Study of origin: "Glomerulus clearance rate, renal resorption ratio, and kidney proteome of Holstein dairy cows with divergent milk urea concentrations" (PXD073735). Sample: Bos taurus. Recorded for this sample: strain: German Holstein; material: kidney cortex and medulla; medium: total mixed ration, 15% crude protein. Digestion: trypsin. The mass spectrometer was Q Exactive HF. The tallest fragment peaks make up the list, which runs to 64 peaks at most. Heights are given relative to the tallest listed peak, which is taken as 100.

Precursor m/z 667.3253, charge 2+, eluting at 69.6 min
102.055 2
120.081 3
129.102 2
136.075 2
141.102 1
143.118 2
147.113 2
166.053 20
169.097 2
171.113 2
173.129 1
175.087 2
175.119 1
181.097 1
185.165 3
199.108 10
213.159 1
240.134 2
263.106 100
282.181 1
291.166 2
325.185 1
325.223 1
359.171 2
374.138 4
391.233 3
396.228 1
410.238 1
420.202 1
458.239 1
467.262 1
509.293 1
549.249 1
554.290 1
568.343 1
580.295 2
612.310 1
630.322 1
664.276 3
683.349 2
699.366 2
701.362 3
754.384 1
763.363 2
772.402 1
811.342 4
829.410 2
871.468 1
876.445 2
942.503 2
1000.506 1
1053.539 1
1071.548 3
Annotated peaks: {"y1": 166.053, "y2": 263.106, "b2": 169.097, "b3": 240.134, "b5": 410.238, "b6": 467.262, "b7": 554.290, "b8": 701.362, "b9": 772.402, "b10": 829.410, "b11": 942.503, "b12": 1071.548, "y2-64": 199.108, "y3-18": 374.138, "b8-18": 683.349, "b9-18": 754.384, "b12-18": 1053.539, "a2": 141.102, "LG-28 internal": 143.118, "LG internal": 171.113, "PAL internal": 282.181, "Imm-E": 102.055, "Imm-F": 120.081}
ID: APALGGSFAGLEPM(ox)
Estimated probability: 98%
Modified residues: oxidation on M14
Chemical formula: C59H92N14O19S
Error: -1.8 ppm
Intensity explained: 77%
Bond coverage: 11 of 13
Neutral mass: 1332.636 Da
Specificity: one end was not made by the enzyme
Residues whose order the peaks leave open: A1-P2, L4-G5